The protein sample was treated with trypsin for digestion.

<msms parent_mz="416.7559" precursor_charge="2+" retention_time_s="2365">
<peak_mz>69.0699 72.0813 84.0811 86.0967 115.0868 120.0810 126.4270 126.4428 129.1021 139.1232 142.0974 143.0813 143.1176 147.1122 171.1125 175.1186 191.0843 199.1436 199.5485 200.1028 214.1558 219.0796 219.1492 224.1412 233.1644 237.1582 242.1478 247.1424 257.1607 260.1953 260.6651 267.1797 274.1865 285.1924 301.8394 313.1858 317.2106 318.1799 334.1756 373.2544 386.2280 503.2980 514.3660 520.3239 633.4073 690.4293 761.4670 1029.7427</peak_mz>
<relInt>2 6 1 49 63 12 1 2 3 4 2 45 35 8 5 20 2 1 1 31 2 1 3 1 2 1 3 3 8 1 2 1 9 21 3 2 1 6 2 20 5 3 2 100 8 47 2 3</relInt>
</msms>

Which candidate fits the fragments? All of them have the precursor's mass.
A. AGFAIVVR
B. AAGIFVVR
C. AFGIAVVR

AAGIFVVR, candidate B. Looking at matched b and y ions, we get 4 for A, 12 for B and 4 for C.

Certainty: 0.99
Identified fragments: 520.3239 y4; 115.0868 a2; 86.0967 imm. L/I; 690.4293 y6; 143.0813 b2; 143.1176 int. GI-CO; 200.1028 b3; 285.1924 a4; 373.2544 y3; 175.1186 y1; 120.0810 imm. F; 274.1865 y2; 633.4073 y5; 257.1607 y2-NH3; 72.0813 imm. V; 318.1799 int. GIF; 171.1125 int. GI; 247.1424 int. FV; 219.1492 int. FV-CO; 503.2980 y4-NH3; 242.1478 int. AGI; 313.1858 b4; 761.4670 y7; 260.6651 y4 2+; 199.1436 int. VV; 317.2106 y5 2+